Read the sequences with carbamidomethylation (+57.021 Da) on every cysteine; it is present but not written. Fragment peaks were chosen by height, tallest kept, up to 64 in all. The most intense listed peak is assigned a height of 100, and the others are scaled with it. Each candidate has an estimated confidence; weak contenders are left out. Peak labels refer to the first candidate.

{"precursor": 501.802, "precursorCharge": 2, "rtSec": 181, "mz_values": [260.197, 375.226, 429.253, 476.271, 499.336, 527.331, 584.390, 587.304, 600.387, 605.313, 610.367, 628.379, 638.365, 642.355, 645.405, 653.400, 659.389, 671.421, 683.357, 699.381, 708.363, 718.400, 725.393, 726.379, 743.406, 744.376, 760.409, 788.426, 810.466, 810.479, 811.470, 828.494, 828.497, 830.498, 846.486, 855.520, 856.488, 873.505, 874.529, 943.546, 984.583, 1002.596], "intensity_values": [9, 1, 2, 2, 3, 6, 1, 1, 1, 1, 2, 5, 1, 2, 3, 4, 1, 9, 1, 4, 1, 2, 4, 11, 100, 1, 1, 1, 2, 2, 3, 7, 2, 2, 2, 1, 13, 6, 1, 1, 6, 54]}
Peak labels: 260.197: y2+, 375.226: y3+, 476.271: y4+, 605.313: y5+, 718.400: y6+, 846.486: y7+, 527.331: b4+, 628.379: b5+, 743.406: b6+, 856.488: b7+, 587.304: y5-H2O+, 610.367: b5-H2O+, 725.393: b6-H2O+, 726.379: b6-NH3+, 499.336: a4+, 600.387: a5+, 828.494: a7+, 1002.596: prec+
Best match: RKLETDLK (50%); alternatively RKIETDLK (50%)
I/L variants: identical fragment masses.
Measured neutral mass: 1001.589 Da

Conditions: The origin of the sample is Adineta vaga. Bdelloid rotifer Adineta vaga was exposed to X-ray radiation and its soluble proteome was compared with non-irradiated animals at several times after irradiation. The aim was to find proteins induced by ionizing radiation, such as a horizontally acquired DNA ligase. Proteins were digested with trypsin. The peptides were measured on timsTOF Pro.